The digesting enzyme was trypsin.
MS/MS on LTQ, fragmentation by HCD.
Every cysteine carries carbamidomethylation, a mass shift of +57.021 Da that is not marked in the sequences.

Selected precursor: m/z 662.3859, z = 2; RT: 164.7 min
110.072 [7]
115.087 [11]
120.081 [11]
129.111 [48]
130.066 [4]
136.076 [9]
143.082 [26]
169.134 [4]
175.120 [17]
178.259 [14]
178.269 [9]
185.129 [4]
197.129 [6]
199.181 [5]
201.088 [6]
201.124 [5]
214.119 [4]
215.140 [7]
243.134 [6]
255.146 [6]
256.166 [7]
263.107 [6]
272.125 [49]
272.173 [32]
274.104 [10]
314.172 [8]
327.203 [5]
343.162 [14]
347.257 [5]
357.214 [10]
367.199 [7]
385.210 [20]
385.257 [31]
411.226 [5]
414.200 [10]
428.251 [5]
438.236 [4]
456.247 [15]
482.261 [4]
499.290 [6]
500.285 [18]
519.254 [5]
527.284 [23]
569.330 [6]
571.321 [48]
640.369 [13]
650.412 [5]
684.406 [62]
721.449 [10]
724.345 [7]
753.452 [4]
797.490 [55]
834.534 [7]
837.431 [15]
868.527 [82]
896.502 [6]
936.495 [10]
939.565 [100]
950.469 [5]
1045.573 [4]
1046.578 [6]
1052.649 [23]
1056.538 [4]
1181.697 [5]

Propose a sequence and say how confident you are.
1) AAEIAALIADIPR - 99%

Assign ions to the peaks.
mz,ion
115.087,a2
143.082,b2
175.120,y1
185.129,IA internal
201.088,AE internal
215.140,EI-CO internal
243.134,EI internal
255.146,y2-NH3
256.166,IAA internal
272.125,b3
272.173,y2
314.172,AEI internal
357.214,a4
367.199,b4-H2O
385.210,b4
385.257,y3
428.251,a5
438.236,b5-H2O
456.247,b5
499.290,a6
500.285,y4
527.284,b6
571.321,y5
640.369,b7
684.406,y6
753.452,b8
797.490,y7
868.527,y8
939.565,y9
1052.649,y10
1181.697,y11

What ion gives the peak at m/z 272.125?
The m/z 272.125 peak is b3, meaning the first 3 residues (AAE), charge 1+.

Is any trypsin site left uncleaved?
It has none.

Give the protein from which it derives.
D-mannonate oxidoreductase protein (uxuB, Q2KE21), residues 427 to 439.